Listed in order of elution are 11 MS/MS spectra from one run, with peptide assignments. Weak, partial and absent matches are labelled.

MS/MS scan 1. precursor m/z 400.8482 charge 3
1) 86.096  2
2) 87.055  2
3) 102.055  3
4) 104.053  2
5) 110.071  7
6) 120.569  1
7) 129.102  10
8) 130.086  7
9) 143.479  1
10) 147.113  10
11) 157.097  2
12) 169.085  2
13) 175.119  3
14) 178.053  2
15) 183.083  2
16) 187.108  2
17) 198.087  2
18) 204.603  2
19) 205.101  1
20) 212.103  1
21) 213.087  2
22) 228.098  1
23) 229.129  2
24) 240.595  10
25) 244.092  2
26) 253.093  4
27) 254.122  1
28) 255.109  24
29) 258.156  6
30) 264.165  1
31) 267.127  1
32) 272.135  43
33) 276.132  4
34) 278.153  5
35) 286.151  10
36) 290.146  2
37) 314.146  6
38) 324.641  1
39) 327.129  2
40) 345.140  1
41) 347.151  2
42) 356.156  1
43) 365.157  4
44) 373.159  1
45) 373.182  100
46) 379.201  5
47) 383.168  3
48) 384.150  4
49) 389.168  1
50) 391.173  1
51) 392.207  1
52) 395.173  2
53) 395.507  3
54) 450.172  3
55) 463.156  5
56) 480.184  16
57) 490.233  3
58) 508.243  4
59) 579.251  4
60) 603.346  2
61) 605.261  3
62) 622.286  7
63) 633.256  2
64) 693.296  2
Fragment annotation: {"y1 +K": 147.113, "y2 +M": 278.153, "y3 +T": 379.201, "y4 +E": 508.243, "y5 +N": 622.286, "b2 +(+26.02)-SN": 228.098, "b3 +H": 365.157, "b3²⁺": 183.083, "b4 +D": 480.184, "b4²⁺": 240.595, "b5 +V": 579.251, "b6 +N": 693.296, "b6²⁺": 347.151, "y1-H2O": 129.102, "y1-NH3": 130.086, "y4-H2O": 490.233, "y5-NH3": 605.261, "b4-NH3": 463.156, "parent-NH3³⁺": 395.173, "internal NET-H2O": 327.129, "internal NET": 345.140, "N immonium": 87.055, "E immonium": 102.055, "M immonium": 104.053, "H immonium": 110.071, "parent-NH3³⁺ iso1": 395.507}
Possible peptides: {"(+26.02)-SNHDVNETMK": "85%", "other": "15%"}
Species: Caenorhabditis elegans
Neutral mass: 1199.523 Da
Order taken from the database: S1-N2

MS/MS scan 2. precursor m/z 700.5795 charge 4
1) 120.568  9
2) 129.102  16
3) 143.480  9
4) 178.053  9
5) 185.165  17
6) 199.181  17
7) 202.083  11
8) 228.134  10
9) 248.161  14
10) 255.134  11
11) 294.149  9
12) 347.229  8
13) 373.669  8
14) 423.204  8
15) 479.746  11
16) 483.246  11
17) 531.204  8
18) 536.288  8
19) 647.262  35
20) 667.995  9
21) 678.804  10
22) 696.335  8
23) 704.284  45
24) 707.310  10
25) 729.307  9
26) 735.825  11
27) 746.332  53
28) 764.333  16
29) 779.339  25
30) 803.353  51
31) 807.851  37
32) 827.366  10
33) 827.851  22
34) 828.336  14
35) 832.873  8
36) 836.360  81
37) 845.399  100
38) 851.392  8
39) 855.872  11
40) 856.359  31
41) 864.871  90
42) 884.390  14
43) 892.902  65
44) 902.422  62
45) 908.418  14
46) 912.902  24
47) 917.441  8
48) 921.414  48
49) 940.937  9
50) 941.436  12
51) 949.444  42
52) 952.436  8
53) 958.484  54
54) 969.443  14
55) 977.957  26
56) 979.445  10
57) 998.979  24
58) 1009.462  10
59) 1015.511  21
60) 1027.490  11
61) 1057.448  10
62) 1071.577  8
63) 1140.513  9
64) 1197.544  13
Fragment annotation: {"y2 +M(+15.99)K": 294.149, "y4 +NK": 536.288, "y6 +EE(+57.02)": 851.392, "y7 +G": 908.418, "y8 +T": 1009.462, "y10 +ST": 1197.544, "y12²⁺ +SE": 707.310, "y13²⁺ +N": 764.333, "y14²⁺ +S": 807.851, "y15²⁺ +N": 864.871, "y16²⁺ +L": 921.414, "y17²⁺ +I": 977.957, "y18²⁺ +V": 1027.490, "b6": 647.262, "b7 +V": 746.332, "b7²⁺": 373.669, "b8 +V": 845.399, "b8²⁺": 423.204, "b9 +I": 958.484, "b9²⁺": 479.746, "b10 +L": 1071.577, "y1-H2O": 129.102, "y15-CH4SO²⁺": 832.873, "y15-H2O²⁺": 855.872, "y15-NH3²⁺": 856.359, "y16-NH3²⁺": 912.902, "y17-NH3²⁺": 969.443, "b7-NH3": 729.307, "internal SN": 202.083, "internal LN": 228.134}
Possible peptides: {"SKDSNDVVILNSNSESTTGEE(+57.02)NKM(+15.99)K": "25%", "SKDSNDVVILNSNSESTTGE(+57.02)ENKM(+15.99)K": "25%", "SKDSNDVVILNSNSESTTGEENK(+57.02)M(+15.99)K": "20%", "other": "30%"}
Too few site-determining ions to place the modification firmly.
Neutral mass: 2798.289 Da

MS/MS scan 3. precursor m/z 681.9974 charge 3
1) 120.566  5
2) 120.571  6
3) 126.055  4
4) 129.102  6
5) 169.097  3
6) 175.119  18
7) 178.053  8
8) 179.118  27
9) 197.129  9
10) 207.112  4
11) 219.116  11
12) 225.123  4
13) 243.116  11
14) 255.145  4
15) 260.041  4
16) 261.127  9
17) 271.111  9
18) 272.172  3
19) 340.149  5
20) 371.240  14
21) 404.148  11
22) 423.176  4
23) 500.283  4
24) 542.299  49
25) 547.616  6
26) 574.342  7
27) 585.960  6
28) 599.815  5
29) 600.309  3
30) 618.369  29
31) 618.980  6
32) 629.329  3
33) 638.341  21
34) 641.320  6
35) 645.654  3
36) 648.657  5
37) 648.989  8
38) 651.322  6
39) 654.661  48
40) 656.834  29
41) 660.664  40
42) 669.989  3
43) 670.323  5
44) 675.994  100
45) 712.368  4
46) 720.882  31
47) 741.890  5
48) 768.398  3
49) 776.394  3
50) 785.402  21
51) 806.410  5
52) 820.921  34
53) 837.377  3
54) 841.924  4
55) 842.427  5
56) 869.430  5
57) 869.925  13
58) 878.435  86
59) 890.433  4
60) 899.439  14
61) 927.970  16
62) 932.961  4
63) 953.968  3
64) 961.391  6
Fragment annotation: {"y1 +R": 175.119, "y3 +PV": 371.240, "y4 +E": 500.283, "y5 +E": 629.329, "y9²⁺": 542.299, "y10²⁺ +D": 599.815, "y11²⁺ +N": 656.834, "y12²⁺ +K": 720.882, "y13²⁺ +E": 785.402, "y14²⁺ +A": 820.921, "y14³⁺": 547.616, "y15²⁺ +D": 878.435, "y15³⁺": 585.960, "y16²⁺ +V": 927.970, "y16³⁺": 618.980, "b3 +(+42.01)-M(+15.99)VD": 404.148, "b8": 961.391, "b14²⁺": 837.377, "y6-NH3": 768.398, "y12-NH3²⁺": 712.368, "y13-H2O²⁺": 776.394, "y15-H2O²⁺": 869.430, "y15-NH3²⁺": 869.925, "b2-CH4SO": 225.123, "b2-H2O": 271.111, "b3-CH4SO": 340.149, "a2": 261.127, "parent-CH4SO³⁺": 660.664, "parent-H2O³⁺": 675.994, "internal PV": 197.129}
Possible peptides: {"(+42.01)-M(+15.99)VDAEKNDANIREEPVR": "90%"}
Species: Caenorhabditis elegans
Neutral mass: 2042.970 Da
Order taken from the database: A9-R12, P15-V16

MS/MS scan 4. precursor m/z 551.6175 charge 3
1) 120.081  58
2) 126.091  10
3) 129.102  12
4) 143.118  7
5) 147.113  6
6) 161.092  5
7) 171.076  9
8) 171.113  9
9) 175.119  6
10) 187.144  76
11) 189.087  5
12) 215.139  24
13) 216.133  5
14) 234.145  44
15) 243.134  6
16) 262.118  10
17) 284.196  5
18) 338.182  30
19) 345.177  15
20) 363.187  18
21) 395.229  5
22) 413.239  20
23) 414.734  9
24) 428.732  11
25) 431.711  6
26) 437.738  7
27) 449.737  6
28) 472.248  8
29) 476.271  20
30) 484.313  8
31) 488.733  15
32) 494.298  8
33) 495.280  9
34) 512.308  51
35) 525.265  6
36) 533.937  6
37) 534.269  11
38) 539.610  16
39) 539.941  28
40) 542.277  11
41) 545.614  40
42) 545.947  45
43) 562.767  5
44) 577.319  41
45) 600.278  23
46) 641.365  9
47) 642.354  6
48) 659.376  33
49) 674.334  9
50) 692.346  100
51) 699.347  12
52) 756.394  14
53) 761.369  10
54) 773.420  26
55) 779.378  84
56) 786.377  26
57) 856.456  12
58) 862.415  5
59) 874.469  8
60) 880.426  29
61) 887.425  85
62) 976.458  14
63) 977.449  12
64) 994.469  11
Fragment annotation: {"y1 +K": 147.113, "y2 +S": 234.145, "y3 +E": 363.187, "y4 +L": 476.271, "y5 +T": 577.319, "y6 +D": 692.346, "y7 +S": 779.378, "y8 +T": 880.426, "y9 +N": 994.469, "b1 +(+42.01)-K": 171.113, "b2 +L": 284.196, "b3 +E": 413.239, "b4 +V": 512.308, "b5 +F": 659.376, "b6 +N": 773.420, "b7 +T": 874.469, "b7²⁺": 437.738, "y1-H2O": 129.102, "y2-H2O": 216.133, "y3-H2O": 345.177, "y6-H2O": 674.334, "y7-H2O": 761.369, "y8-H2O": 862.415, "y8-H2O²⁺": 431.711, "y9-H2O": 976.458, "y9-NH3": 977.449, "y9-H2O²⁺": 488.733, "b3-H2O": 395.229, "b4-H2O": 494.298, "b4-NH3": 495.280, "b5-H2O": 641.365, "b5-NH3": 642.354, "b6-NH3": 756.394, "b7-H2O": 856.456, "b7-H2O²⁺": 428.732, "b8-H2O²⁺": 472.248, "a1": 143.118, "a4": 484.313, "parent-H2O³⁺": 545.614, "parent-NH3³⁺": 545.947, "internal TS-CO": 161.092, "internal TS-H2O": 171.076, "internal TL-CO": 187.144, "internal TS": 189.087, "internal TL": 215.139, "internal LE": 243.134, "internal FN": 262.118, "F immonium": 120.081}
Possible peptides: {"(+42.01)-KLEVFNTSDTLESK": "90%"}
Species: Caenorhabditis elegans
Neutral mass: 1651.831 Da
Order taken from the database: none

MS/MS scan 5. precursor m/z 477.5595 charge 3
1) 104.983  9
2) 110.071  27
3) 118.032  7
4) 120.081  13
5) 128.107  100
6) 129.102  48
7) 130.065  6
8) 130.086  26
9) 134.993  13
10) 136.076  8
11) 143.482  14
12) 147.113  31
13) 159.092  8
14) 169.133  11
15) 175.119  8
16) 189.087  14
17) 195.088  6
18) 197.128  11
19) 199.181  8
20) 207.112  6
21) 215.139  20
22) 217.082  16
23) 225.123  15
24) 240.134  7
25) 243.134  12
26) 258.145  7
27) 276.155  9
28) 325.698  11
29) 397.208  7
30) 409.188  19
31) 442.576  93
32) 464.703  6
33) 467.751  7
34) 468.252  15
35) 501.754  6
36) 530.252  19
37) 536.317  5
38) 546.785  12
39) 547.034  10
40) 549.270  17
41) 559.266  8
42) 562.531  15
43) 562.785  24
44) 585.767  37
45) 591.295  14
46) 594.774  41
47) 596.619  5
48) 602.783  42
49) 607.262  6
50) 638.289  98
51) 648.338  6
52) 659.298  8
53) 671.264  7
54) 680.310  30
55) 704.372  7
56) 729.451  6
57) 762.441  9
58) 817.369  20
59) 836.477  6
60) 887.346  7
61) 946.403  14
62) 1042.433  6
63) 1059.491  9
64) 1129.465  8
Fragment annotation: {"y1 +K": 147.113, "y2 +E": 276.155, "y4 +C(+57.02)L": 549.270, "y5 +M": 680.310, "y6 +H": 817.369, "y6²⁺": 409.188, "y7 +E": 946.403, "y8 +L": 1059.491, "y8²⁺": 530.252, "y9²⁺ +E": 594.774, "y10²⁺ +S": 638.289, "b2 +(+42.01)-LS": 243.134, "b8": 1042.433, "y1-H2O": 129.102, "y1-NH3": 130.086, "y2-H2O": 258.145, "y7-H2O²⁺": 464.703, "y9-H2O²⁺": 585.767, "b2-H2O": 225.123, "a1": 128.107, "a2": 215.139, "internal SE-CO": 189.087, "internal SE": 217.082, "H immonium": 110.071}
Possible peptides: {"(+42.01)-LSELEHMC(+57.02)LEK": "85%", "other": "15%"}
Species: Caenorhabditis elegans
Neutral mass: 1429.657 Da
Order taken from the database: none

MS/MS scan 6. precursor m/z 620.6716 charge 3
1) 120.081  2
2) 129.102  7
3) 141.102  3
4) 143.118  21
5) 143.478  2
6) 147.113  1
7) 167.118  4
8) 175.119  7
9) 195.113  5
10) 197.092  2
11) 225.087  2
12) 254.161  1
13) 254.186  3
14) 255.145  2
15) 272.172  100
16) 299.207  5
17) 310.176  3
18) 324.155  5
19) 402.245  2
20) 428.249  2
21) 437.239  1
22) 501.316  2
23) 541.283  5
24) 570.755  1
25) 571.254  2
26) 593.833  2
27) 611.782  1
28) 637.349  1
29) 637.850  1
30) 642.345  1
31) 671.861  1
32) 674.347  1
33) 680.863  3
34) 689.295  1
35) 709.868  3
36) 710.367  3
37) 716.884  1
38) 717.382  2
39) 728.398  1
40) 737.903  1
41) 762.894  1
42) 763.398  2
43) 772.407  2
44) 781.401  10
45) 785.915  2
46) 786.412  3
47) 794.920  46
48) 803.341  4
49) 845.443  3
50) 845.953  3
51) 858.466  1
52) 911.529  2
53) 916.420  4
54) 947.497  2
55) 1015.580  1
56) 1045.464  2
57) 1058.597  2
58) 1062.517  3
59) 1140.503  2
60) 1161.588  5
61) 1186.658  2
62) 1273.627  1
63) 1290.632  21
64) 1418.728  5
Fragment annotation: {"y1 +R": 175.119, "y2 +P": 272.172, "y6": 674.347, "y12²⁺": 716.884, "y13²⁺ +E": 781.401, "y14²⁺ +K": 845.443, "b2 +(+57.02)-LK": 299.207, "b3 +E": 428.249, "b5 +VD": 642.345, "b7 +RI": 911.529, "b8 +F": 1058.597, "b9 +Q": 1186.658, "b9²⁺": 593.833, "b10²⁺ +S": 637.349, "b11²⁺ +S": 680.863, "b13²⁺ +ID": 794.920, "y2-H2O": 254.161, "y2-NH3": 255.145, "b2-H2O²⁺": 141.102, "b11-H2O²⁺": 671.861, "b12-H2O²⁺": 728.398, "b13-H2O²⁺": 785.915, "b13-NH3²⁺": 786.412, "a1": 143.118, "F immonium": 120.081, "b10²⁺ iso1": 637.850, "y12²⁺ iso1": 717.382}
Possible peptides: {"(+57.02)-LKEVDRIFQSSIDPR": "60%", "LK(+57.02)EVDRIFQSSIDPR": "25%", "other": "15%"}
Too few site-determining ions to place the modification firmly.
Species: Caenorhabditis elegans
Neutral mass: 1858.993 Da

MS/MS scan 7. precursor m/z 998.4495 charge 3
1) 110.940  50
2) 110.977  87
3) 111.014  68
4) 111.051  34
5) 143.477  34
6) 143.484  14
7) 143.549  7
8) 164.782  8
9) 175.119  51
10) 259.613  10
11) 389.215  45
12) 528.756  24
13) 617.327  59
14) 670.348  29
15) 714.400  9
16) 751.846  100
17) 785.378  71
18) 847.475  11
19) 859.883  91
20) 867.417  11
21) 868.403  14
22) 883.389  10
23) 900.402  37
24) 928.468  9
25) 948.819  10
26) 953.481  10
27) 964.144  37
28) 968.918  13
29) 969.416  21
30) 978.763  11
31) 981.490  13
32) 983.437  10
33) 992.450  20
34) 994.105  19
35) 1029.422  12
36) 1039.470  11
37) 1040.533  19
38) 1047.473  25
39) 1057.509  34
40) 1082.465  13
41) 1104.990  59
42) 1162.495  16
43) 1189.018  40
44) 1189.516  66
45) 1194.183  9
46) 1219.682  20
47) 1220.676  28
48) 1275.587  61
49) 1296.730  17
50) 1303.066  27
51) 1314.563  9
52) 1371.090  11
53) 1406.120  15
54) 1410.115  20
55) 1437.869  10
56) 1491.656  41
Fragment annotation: {"y1 +R": 175.119, "y3 +VD": 389.215, "y5 +LD": 617.327, "y9": 1057.509, "y11 +SM": 1275.587, "y13 +TD": 1491.656, "y17²⁺": 969.416, "y18²⁺ +R": 1047.473, "y19²⁺ +D": 1104.990, "y20²⁺ +D": 1162.495, "y25²⁺": 1406.120, "b6": 670.348, "b7 +D": 785.378, "b8 +D": 900.402, "b9²⁺ +R": 528.756, "b13²⁺": 751.846, "b15²⁺ +TD": 859.883, "b17²⁺ +SM": 968.918, "b21²⁺": 1189.018, "b23²⁺ +LD": 1303.066, "b25²⁺ +VD": 1410.115, "b8-NH3": 883.389, "b9-NH3": 1039.470, "parent-H2O³⁺": 992.450, "b21²⁺ iso1": 1189.516}
Possible peptides: {"(+26.02)-RALTSDDDRPYADTDSMPEVDLDVDR": "25%", "other": "75%"}
Neutral mass: 2992.327 Da

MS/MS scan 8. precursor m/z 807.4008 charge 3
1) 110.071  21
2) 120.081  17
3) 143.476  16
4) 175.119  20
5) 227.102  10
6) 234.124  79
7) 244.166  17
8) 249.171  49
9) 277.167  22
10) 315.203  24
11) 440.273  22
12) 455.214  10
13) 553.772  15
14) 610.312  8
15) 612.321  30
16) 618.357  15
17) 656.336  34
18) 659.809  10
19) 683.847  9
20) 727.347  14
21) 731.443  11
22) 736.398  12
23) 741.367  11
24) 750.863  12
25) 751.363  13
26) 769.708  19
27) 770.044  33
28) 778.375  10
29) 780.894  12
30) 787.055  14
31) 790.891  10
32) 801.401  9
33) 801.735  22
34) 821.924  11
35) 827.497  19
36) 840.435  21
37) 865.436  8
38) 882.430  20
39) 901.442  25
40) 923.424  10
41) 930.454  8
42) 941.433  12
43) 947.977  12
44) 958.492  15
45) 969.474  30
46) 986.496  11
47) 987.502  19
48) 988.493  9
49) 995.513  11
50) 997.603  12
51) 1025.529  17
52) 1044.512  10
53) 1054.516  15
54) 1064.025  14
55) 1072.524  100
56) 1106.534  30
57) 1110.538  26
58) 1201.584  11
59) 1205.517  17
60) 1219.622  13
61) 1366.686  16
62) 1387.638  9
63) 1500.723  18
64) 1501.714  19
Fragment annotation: {"y1 +R": 175.119, "y3 +KH": 440.273, "y5 +GD": 612.321, "y6 +D": 727.347, "y7 +L": 840.435, "y8 +E": 969.474, "y9 +H": 1106.534, "y9²⁺": 553.772, "y10 +L": 1219.622, "y10²⁺": 610.312, "y11 +F": 1366.686, "y11²⁺": 683.847, "y13²⁺ +YI": 821.924, "y14²⁺ +S": 865.436, "y16²⁺ +LE": 986.496, "y18²⁺ +GD": 1072.524, "b2 +(+26.02)-IH": 277.167, "b7": 778.375, "b8 +Y": 941.433, "b9 +I": 1054.516, "b10 +F": 1201.584, "b13²⁺ +LHE": 790.891, "b8-H2O": 923.424, "a2": 249.171, "parent-H2O³⁺": 801.401, "parent-NH3³⁺": 801.735, "H immonium": 110.071, "F immonium": 120.081}
Possible peptides: {"(+26.02)-IHGDLESYIFLHELDGDKHR": "55%", "other": "45%"}
Neutral mass: 2419.181 Da

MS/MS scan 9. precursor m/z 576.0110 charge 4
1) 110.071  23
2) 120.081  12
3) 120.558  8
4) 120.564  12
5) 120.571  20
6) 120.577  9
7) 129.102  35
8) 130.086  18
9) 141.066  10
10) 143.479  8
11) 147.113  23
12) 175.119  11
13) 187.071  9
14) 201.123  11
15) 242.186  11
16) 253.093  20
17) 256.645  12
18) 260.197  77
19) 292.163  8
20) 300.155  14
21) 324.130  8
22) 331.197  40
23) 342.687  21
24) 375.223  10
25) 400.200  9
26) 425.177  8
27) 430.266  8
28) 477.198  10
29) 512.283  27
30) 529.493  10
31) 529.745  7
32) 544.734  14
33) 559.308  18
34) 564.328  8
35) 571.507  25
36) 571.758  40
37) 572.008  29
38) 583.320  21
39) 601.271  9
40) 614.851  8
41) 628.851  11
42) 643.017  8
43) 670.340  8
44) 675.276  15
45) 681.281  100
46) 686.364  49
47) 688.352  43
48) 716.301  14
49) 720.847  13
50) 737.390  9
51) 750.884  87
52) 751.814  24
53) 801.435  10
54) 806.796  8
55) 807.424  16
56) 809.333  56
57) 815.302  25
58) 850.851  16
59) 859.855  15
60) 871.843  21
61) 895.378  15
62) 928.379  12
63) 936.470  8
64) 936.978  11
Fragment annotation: {"y1 +K": 147.113, "y2 +L": 260.197, "y3 +D": 375.223, "y4 +H": 512.283, "y4²⁺": 256.645, "y5 +A": 583.320, "y5²⁺": 292.163, "y6²⁺ +T": 342.687, "y7²⁺ +D": 400.200, "y19⁴⁺": 529.493, "b2 +AD": 187.071, "b3 +L": 300.155, "y1-H2O": 129.102, "y1-NH3": 130.086, "y2-H2O": 242.186, "parent-H2O⁴⁺": 571.507, "parent-NH3⁴⁺": 571.758, "internal AHD": 324.130, "internal DTAH": 425.177, "H immonium": 110.071, "y19⁴⁺ iso1": 529.745, "parent-NH3⁴⁺ iso1": 572.008}
Possible peptides: {"ADLLSDVSNYISADDTAHDLK and a potassium ion in place of a proton (+37.956 Da), position not fixed by the fragments": "90%"}
Species: Caenorhabditis elegans
Neutral mass: 2300.015 Da

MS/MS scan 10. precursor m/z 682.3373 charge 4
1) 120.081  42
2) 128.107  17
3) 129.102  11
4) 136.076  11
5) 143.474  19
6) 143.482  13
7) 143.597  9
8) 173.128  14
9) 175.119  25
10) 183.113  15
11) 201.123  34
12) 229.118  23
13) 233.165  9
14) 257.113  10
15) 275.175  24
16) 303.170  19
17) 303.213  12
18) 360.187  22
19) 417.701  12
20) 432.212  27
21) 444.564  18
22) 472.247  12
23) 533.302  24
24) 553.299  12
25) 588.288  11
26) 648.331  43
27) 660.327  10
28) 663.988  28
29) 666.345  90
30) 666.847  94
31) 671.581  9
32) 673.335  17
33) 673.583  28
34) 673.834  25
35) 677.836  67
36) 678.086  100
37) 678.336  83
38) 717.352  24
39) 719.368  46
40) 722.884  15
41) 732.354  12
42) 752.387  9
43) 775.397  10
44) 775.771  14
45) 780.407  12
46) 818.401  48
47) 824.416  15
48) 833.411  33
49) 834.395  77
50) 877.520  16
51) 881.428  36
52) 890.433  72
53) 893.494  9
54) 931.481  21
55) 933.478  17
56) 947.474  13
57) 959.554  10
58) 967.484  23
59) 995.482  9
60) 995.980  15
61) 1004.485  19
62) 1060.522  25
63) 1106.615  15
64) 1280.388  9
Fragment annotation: {"y1 +R": 175.119, "y2 +K": 303.213, "y4 +TE": 533.302, "y5 +D": 648.331, "y6 +A": 719.368, "y6²⁺": 360.187, "y7 +D": 834.395, "y7²⁺": 417.701, "y8 +I": 947.474, "b2 +EV": 229.118, "b14²⁺": 833.411, "b15²⁺ +N": 890.433, "b17²⁺ +ID": 1004.485, "y2-NH3²⁺": 143.597, "b15-H2O²⁺": 881.428, "b17-H2O²⁺": 995.482, "b17-NH3²⁺": 995.980, "a2": 201.123, "parent-H2O⁴⁺": 677.836, "parent-NH3⁴⁺": 678.086, "F immonium": 120.081, "parent-NH3⁴⁺ iso1": 678.336}
Possible peptides: {"EVDEINKQLQLLGFNIDADTEKR plus a calcium ion in place of two protons (+37.947 Da), site not determined": "40%", "other": "60%"}
Neutral mass: 2725.320 Da

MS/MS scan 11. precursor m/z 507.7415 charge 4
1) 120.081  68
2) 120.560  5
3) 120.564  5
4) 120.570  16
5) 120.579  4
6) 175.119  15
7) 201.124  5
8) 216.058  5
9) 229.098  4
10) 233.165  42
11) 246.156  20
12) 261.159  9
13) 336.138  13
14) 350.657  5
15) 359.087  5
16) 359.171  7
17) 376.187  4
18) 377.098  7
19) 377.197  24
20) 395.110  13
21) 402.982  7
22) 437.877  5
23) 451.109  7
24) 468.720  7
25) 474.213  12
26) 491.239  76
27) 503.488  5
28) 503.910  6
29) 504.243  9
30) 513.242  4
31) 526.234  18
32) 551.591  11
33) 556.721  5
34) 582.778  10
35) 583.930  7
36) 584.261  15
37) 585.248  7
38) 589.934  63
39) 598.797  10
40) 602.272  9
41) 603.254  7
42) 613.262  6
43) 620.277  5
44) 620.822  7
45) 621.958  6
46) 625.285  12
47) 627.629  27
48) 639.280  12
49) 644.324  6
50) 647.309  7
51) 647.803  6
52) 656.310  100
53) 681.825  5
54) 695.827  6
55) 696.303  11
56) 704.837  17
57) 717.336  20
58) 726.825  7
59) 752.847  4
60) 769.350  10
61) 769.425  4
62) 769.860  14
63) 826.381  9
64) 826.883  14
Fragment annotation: {"y1 +R": 175.119, "y2 +A": 246.156, "y3 +M": 377.197, "y4 +N": 491.239, "y5 +E": 620.277, "y6 +P": 717.336, "y6²⁺": 359.171, "y9²⁺ +LE(+37.95)D": 556.721, "y10²⁺ +L": 613.262, "y12²⁺ +VQ": 726.825, "y14²⁺ +TV": 826.883, "b2 +FL": 261.159, "b3 +D": 376.187, "y4-NH3": 474.213, "y5-H2O": 602.272, "y5-NH3": 603.254, "y6-NH3²⁺": 350.657, "a2": 233.165, "parent-NH3⁴⁺": 503.488, "internal TV": 201.124, "F immonium": 120.081}
Possible peptides: {"FLDTVVQLLEDPENMAR, carrying a calcium ion in place of two protons (+37.947 Da) at an undetermined site": "90%"}
Species: Caenorhabditis elegans
Neutral mass: 2026.937 Da

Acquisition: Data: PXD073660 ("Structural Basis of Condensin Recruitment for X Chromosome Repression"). The sample under study is from Caenorhabditis elegans. The sample: treatment: BS3 cross-linking; dose: 0.5 mM BS3; extract: in-gel trypsin digest of cross-linked bands. Cleavage enzyme: trypsin. Instrument = Orbitrap Ascend.